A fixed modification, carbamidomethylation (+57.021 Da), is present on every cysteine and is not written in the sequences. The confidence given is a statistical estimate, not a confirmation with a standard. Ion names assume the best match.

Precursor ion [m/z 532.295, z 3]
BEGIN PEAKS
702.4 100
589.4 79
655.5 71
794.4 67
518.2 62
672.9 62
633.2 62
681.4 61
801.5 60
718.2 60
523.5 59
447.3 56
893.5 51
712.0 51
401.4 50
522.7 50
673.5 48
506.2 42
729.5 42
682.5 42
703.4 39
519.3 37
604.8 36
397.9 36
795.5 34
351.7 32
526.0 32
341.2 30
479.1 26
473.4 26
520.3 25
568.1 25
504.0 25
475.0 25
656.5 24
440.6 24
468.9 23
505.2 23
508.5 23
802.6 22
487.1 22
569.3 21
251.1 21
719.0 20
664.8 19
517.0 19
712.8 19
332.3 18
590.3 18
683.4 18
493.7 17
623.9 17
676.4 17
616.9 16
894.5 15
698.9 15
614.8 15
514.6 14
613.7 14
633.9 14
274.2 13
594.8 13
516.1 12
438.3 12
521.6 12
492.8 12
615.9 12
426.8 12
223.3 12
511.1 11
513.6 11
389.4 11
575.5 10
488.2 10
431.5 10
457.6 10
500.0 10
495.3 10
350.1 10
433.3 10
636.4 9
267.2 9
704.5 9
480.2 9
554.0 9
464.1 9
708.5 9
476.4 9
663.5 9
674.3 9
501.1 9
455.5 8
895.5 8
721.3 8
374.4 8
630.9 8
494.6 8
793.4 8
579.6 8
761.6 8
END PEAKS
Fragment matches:
b2	251.1
b6^2	341.2
y7^2	351.7
b7^2	397.9
y8^2	401.4
y4	447.3
b9^2	504.0
y6	589.4
y6 M+1	590.3
y13^2	672.9
b6	681.4
y7	702.4
y7 M+1	703.4
y14^2	729.5
b7	794.4
b7 M+1	795.5
y8	801.5
y8 M+1	802.6
b8	893.5
b8 M+1	894.5
Top hit: HLVCNGLVLAADGKK
Match confidence: 0.99
Mods: only the fixed ones
Calculated mass: 1593.8661 Da
Intensity explained: 36%
Bonds covered: 7 of 14
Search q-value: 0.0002
Protein: isoleucine--tRNA ligase (CHLRE_16g651750v5, A8J9F3)
Residues: 610-624
Precursor neutral mass: 1593.863 Da

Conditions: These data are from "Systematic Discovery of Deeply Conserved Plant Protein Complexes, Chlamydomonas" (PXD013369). Source organism: Chlamydomonas reinhardtii. Experimental condition: run type: fraction series; strain: UTEX 2337 (cell wall-less); material: whole cells; extract: nuclear extract (CelLytic PN kit); method: size exclusion fractionation (BioSep-SEC-s4000), Orbitrap Fusion; fraction: 27. Proteins were cut into peptides with trypsin. Expect fragment mass errors of up to 0.5 m/z.